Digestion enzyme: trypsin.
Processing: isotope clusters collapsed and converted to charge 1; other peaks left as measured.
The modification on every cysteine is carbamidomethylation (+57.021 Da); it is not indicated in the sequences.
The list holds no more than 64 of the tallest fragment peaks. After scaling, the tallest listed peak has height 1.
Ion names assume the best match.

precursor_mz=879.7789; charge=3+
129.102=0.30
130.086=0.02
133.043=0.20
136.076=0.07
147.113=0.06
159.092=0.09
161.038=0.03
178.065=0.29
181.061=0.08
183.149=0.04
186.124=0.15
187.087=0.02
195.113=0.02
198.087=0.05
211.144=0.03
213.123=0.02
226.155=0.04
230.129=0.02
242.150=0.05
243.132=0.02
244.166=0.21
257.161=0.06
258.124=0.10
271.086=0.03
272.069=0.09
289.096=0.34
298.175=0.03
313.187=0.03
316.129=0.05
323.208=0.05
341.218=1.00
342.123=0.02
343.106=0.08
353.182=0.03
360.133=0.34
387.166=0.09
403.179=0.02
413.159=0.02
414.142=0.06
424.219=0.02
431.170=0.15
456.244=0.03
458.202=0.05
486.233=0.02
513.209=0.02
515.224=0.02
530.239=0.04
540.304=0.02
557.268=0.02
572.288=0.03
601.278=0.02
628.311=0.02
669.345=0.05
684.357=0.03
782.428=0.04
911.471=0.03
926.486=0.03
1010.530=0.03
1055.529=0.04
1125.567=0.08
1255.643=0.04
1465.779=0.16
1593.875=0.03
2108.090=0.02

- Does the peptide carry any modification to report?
  The answer is no.

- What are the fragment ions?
  147.113 -> y1, 244.166 -> y2, 341.218 -> y3, 456.244 -> y4, 684.357 -> y6, 926.486 -> y8, 1055.529 -> y9, 1255.643 -> y11, 1465.779 -> y13, 1593.875 -> y14, 2108.090 -> y19, 289.096 -> b2, 360.133 -> b3, 431.170 -> b4, 530.239 -> b5, 601.278 -> b6, 129.102 -> y1-H2O, 130.086 -> y1-NH3, 226.155 -> y2-H2O, 323.208 -> y3-H2O, 271.086 -> b2-H2O, 272.069 -> b2-NH3, 342.123 -> b3-H2O, 343.106 -> b3-NH3, 413.159 -> b4-H2O, 414.142 -> b4-NH3, 513.209 -> b5-NH3, 133.043 -> a1, 403.179 -> a4, 183.149 -> int. PL-CO, 186.124 -> int. GK, 195.113 -> int. PP, 211.144 -> int. PL, 230.129 -> int. AW-CO, 242.150 -> int. AAV, 243.132 -> int. IE, 257.161 -> int. AGK, 258.124 -> int. AW, 298.175 -> int. PLS, 313.187 -> int. AAVA, 316.129 -> int. WE, 387.166 -> int. AWE, 458.202 -> int. AWEA, 486.233 -> int. VAWE, 540.304 -> int. PLSIE, 669.345 -> int. PLSIEE, 159.092 -> immonium W

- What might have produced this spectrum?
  {"CQAAVAWEAGKPLSIEEIEVDPPK": "very high, 99%"}

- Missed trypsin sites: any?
  Missed sites: 0.